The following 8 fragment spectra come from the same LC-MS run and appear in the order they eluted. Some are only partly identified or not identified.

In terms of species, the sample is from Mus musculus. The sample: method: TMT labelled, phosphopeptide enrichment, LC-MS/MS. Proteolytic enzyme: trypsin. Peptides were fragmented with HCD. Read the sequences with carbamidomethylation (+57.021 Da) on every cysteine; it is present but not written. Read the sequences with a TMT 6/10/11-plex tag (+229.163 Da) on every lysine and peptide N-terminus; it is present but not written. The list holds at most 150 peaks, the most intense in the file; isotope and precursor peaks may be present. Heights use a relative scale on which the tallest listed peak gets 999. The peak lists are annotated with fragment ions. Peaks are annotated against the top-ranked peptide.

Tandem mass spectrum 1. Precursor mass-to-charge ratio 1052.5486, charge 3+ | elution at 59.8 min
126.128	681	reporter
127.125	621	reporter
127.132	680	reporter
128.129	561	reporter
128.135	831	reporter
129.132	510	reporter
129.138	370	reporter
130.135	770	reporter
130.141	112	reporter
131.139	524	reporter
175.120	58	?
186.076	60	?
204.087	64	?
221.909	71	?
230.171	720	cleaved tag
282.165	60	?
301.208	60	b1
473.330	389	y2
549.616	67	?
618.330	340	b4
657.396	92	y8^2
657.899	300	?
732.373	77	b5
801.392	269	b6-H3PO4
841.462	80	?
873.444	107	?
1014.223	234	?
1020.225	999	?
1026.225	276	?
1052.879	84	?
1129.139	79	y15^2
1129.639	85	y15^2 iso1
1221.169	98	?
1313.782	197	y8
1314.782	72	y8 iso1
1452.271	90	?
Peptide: ATTDNS(+79.97)PSSKAEDGPAKEEPK
Match confidence: very likely
Chemical formula: C120[13C]16H224N29[15N]4O49P
Theoretical neutral mass: 3154.6206 Da
Mass error: +1.1 ppm
Bonds covered: 6 of 20
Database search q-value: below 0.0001
Measured neutral mass: 3154.624 Da

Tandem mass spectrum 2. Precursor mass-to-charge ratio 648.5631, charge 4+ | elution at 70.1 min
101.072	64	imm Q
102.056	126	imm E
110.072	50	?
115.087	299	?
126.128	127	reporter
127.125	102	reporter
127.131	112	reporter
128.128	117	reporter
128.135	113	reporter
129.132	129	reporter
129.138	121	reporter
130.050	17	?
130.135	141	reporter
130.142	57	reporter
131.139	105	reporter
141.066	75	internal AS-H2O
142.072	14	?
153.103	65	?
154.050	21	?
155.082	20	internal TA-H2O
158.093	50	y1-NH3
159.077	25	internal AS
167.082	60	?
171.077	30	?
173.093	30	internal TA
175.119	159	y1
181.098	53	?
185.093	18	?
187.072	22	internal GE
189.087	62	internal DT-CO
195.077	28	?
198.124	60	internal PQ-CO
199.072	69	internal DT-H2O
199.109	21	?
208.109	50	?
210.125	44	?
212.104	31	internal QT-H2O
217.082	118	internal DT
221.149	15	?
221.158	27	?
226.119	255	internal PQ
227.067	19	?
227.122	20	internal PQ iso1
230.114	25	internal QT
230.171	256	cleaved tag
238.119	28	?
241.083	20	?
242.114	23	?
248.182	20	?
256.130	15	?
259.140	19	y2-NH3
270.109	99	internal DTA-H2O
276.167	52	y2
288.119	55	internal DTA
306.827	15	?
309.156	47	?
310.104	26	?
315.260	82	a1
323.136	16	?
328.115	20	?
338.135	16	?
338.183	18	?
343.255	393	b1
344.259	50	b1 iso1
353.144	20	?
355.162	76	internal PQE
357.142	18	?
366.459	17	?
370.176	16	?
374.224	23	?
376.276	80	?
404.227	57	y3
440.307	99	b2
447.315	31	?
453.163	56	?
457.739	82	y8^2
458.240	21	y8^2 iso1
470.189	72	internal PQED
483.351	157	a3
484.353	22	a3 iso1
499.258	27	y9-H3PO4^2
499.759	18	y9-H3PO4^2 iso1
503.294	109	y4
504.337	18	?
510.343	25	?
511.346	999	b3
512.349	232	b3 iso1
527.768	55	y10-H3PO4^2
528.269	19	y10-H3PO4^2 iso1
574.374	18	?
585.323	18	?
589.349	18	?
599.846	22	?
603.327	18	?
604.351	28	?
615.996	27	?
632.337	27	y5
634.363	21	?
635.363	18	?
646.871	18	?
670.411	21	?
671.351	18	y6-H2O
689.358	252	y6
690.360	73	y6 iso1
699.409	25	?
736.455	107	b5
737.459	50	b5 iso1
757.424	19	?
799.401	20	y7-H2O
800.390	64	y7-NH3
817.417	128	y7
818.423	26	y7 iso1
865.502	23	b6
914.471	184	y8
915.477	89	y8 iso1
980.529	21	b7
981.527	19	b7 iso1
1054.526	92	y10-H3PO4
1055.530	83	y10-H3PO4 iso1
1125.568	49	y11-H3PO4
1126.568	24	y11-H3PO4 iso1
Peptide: LPAPQEDTASEAGT(+79.97)PQGEVQTR
Match confidence: near certain
Chemical formula: C102[13C]4H173N29[15N]O43P
Theoretical neutral mass: 2590.2115 Da
Mass error: +4.5 ppm
Bonds covered: 14 of 21
Measured neutral mass: 2590.223 Da

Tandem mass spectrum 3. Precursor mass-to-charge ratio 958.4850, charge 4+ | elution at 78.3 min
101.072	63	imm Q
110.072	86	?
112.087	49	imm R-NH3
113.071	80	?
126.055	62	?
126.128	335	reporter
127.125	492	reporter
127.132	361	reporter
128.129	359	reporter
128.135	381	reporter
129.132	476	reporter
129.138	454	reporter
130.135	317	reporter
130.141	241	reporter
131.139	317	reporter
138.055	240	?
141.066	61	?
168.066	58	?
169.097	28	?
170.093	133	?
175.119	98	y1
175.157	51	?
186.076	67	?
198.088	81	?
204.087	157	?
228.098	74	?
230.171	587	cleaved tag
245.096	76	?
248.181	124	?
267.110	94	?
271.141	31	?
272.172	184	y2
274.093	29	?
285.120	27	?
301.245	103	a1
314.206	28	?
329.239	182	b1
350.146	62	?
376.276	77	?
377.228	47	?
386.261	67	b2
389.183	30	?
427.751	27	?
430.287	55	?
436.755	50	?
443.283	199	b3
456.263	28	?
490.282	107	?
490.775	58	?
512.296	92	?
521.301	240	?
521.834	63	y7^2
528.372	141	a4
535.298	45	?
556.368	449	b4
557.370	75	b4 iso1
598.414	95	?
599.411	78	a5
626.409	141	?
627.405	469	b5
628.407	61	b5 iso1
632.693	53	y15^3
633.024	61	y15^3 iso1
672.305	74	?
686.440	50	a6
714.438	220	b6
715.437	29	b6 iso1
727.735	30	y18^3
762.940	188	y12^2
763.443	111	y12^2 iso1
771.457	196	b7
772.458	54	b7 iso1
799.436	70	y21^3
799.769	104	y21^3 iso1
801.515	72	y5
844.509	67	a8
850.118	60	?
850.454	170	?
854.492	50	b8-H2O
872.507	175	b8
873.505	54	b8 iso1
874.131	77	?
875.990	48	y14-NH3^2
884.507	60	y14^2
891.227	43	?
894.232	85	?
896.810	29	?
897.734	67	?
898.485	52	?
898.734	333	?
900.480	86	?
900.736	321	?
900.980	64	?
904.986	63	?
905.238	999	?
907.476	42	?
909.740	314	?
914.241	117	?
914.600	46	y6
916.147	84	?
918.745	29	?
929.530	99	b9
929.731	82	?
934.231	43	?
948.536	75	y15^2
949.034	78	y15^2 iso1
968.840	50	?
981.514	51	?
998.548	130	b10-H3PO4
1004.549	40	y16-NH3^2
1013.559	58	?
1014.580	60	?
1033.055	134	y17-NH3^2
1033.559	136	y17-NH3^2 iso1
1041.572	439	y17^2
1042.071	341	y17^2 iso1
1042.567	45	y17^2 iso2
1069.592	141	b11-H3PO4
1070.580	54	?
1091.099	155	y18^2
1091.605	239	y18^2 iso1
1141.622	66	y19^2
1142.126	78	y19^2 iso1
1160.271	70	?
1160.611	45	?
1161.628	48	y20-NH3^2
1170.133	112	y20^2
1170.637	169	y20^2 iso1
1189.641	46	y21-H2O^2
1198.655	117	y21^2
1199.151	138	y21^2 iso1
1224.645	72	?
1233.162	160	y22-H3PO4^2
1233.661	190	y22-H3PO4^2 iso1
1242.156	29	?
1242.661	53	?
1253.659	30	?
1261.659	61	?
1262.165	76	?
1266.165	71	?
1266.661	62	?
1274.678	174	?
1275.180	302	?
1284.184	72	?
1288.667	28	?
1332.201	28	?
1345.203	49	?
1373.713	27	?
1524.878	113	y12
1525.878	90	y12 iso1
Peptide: VGGLASGTGS(+79.97)ATS(+79.97)GGTVGEQSRPGAQEQLATKPR
Match confidence: toss-up
Other candidates: VGGLASGTGS(+79.97)ATSGGT(+79.97)VGEQSRPGAQEQLATKPR (long shot); VGGLASGTGSAT(+79.97)S(+79.97)GGTVGEQSRPGAQEQLATKPR (long shot); VGGLASGTGS(+79.97)AT(+79.97)SGGTVGEQSRPGAQEQLATKPR (long shot)
Localization is not certain.
Measured neutral mass: 3829.911 Da

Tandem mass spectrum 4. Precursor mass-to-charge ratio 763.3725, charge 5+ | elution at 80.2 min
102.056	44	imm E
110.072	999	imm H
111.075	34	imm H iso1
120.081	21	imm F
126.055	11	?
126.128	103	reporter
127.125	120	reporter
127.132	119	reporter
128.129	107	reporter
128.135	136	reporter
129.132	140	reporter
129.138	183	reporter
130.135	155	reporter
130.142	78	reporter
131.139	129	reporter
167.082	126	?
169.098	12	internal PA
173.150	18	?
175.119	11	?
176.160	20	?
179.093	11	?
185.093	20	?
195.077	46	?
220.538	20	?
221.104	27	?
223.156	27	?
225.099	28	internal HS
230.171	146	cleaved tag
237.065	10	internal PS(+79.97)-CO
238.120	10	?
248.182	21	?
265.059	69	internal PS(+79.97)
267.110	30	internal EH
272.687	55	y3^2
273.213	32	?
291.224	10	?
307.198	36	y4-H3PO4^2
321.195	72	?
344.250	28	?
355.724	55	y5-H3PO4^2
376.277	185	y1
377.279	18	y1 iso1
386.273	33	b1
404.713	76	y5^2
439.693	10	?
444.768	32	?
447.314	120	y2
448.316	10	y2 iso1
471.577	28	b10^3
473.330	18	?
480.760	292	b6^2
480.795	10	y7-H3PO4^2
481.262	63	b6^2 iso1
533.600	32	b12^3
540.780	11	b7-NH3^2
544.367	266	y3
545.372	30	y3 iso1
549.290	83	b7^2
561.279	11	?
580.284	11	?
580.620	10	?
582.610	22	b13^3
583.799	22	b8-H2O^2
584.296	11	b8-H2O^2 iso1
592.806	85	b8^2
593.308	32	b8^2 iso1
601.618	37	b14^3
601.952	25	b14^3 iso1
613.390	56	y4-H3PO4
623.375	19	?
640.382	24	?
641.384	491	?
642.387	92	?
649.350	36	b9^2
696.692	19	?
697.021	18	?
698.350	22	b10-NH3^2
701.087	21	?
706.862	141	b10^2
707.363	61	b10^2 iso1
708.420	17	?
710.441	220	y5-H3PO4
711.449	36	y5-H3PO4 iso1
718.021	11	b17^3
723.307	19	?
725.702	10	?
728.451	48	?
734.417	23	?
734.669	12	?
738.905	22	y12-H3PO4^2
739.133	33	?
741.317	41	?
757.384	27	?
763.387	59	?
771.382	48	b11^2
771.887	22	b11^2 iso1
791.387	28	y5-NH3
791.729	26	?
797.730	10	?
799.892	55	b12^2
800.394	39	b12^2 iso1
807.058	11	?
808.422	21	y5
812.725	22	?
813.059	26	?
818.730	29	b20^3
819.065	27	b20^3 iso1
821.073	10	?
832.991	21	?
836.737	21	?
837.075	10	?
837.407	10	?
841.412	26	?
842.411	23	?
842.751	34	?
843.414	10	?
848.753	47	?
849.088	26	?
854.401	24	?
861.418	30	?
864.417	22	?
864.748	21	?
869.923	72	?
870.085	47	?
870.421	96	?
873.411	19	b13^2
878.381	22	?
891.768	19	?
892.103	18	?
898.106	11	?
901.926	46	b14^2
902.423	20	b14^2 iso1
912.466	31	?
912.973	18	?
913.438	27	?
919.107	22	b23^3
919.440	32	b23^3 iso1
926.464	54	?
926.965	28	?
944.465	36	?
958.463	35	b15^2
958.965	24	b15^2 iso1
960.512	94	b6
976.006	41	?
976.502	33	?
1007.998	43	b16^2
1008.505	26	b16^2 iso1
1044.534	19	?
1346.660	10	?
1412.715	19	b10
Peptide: RPFTNDHSLDEGM(+15.99)GLVHSNTATEHIPS(+79.97)PAK
Match confidence: very likely
Chemical formula: C155[13C]8H257N44[15N]2O55PS
Theoretical neutral mass: 3811.8395 Da
Mass error: -3.5 ppm
Bonds covered: 19 of 29
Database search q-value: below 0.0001
Measured neutral mass: 3811.826 Da

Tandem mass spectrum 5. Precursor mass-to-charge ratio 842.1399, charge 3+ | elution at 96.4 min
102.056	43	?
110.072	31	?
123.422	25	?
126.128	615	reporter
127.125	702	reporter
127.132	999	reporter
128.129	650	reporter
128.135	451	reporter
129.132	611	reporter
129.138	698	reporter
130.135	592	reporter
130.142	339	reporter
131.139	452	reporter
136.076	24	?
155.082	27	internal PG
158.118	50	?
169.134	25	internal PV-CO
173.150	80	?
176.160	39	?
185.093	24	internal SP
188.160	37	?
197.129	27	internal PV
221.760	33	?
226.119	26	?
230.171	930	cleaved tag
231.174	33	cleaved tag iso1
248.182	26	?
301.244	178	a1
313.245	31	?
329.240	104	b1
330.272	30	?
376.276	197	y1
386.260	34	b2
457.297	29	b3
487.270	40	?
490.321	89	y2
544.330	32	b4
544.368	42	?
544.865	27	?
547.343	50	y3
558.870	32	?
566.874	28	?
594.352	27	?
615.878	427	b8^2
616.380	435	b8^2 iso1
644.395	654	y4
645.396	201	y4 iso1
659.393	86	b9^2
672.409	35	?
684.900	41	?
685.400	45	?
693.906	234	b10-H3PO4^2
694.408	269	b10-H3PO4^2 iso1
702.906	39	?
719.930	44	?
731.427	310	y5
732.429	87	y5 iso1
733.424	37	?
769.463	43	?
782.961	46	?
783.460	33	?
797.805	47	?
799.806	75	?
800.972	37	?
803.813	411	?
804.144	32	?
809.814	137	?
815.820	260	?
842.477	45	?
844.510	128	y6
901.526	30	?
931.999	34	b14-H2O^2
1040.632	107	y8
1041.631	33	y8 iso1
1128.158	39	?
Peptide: VGASTKLDSS(+79.97)PVLSPGNK
Match confidence: very likely
Chemical formula: C99[13C]12H190N24[15N]3O36P
Theoretical neutral mass: 2523.3918 Da
Mass error: +2.4 ppm
Bonds covered: 13 of 17
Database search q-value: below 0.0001
Measured neutral mass: 2523.398 Da

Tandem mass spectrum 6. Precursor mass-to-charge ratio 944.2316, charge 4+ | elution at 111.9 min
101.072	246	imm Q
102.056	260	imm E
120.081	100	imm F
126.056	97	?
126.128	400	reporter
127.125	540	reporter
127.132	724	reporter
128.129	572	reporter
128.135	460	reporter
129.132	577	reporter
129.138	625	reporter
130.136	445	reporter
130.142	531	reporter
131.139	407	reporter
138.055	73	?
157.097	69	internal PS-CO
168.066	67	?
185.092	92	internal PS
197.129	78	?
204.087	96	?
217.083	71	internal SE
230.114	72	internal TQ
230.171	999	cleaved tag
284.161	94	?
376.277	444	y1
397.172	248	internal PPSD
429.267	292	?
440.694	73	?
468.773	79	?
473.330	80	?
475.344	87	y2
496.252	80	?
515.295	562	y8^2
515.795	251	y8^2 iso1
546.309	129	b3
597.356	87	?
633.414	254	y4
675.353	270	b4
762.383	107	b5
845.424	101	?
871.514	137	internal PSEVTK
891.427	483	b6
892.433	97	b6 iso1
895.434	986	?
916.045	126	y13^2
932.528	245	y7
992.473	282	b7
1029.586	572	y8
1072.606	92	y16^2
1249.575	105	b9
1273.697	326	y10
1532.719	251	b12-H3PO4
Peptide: TQSESETQESLT(+79.97)PSEVTKPFPPSDASVK
Match confidence: likely
Other candidates: TQSESETQES(+79.97)LTPSEVTKPFPPSDASVK (long shot)
Localization is not certain.
Measured neutral mass: 3772.897 Da

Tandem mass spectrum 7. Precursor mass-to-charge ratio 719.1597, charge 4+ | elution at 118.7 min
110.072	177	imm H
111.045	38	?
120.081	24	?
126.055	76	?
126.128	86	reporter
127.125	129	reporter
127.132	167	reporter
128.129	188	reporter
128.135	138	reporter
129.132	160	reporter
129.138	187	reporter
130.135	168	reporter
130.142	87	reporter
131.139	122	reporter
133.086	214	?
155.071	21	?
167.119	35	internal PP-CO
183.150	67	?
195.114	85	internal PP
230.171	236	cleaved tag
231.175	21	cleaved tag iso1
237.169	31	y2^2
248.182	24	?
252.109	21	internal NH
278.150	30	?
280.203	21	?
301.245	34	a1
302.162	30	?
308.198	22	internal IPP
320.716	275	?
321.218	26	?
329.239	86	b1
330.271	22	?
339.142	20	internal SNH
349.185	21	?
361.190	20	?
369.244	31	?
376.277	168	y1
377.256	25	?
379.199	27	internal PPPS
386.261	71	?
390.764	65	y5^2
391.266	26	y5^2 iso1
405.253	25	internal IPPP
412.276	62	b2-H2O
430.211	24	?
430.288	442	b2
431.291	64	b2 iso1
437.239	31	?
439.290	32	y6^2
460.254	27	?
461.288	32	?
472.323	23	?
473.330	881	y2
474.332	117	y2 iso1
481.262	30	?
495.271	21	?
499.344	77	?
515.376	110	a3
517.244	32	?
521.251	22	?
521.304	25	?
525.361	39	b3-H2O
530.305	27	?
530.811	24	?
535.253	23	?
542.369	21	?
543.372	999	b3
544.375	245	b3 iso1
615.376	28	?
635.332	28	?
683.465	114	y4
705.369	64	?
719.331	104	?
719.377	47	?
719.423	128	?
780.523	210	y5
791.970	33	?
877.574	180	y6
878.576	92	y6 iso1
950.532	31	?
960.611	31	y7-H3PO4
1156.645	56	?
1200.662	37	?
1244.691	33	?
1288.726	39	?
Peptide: VTIPPPSSSVAISNHVT(+79.97)PPPIPK
Match confidence: toss-up
Other candidates: VTIPPPSSSVAIS(+79.97)NHVTPPPIPK (long shot); VTIPPPSSS(+79.97)VAISNHVTPPPIPK (long shot); VTIPPPSS(+79.97)SVAISNHVTPPPIPK (long shot)
Localization is not certain.
Measured neutral mass: 2872.610 Da

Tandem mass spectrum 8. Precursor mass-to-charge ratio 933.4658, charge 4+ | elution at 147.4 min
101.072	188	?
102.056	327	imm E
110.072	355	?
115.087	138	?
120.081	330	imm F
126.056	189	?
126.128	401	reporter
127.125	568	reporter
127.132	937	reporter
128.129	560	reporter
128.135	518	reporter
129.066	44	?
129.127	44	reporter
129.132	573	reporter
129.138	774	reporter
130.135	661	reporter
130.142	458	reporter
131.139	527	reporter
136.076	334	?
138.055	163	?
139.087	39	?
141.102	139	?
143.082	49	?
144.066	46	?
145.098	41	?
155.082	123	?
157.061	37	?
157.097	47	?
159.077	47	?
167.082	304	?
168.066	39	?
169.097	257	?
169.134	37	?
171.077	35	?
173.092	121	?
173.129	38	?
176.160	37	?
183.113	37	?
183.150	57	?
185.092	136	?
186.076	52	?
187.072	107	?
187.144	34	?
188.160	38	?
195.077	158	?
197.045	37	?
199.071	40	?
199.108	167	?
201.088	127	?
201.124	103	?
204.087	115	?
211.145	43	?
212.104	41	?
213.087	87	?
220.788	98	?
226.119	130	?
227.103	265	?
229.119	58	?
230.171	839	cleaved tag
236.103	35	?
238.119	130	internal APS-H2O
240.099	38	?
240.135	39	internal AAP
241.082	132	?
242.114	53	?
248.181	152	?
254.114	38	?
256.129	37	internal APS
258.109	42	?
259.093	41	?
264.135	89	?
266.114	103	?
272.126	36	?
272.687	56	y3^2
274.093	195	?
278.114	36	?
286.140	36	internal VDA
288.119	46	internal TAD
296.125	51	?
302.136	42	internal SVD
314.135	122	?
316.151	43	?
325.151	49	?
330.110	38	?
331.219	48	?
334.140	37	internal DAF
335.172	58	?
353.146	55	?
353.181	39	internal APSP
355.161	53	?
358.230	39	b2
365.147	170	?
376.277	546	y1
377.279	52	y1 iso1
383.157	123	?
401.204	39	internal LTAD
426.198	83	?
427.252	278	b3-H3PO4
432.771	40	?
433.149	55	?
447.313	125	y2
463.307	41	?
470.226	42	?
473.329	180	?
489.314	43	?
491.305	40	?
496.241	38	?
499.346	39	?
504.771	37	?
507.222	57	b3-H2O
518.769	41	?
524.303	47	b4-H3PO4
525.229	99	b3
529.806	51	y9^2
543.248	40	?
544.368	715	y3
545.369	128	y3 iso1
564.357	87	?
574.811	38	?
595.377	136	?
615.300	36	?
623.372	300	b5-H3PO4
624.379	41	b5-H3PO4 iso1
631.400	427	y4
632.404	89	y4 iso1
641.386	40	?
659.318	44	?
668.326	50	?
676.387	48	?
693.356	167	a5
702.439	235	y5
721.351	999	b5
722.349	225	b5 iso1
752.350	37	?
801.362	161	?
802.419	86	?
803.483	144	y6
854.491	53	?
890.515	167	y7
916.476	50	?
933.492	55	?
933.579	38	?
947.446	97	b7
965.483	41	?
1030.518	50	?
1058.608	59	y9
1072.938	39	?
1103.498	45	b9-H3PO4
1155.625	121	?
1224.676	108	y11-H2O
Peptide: GAS(+79.97)PVPES(+79.97)SLTADLLSVDAFAAPSPASTASPAK
Match confidence: long shot
Other candidates: GAS(+79.97)PVPESSLTADLLSVDAFAAPS(+79.97)PASTASPAK (long shot); GAS(+79.97)PVPESS(+79.97)LTADLLSVDAFAAPSPASTASPAK (long shot)
Localization is not certain.
Measured neutral mass: 3729.834 Da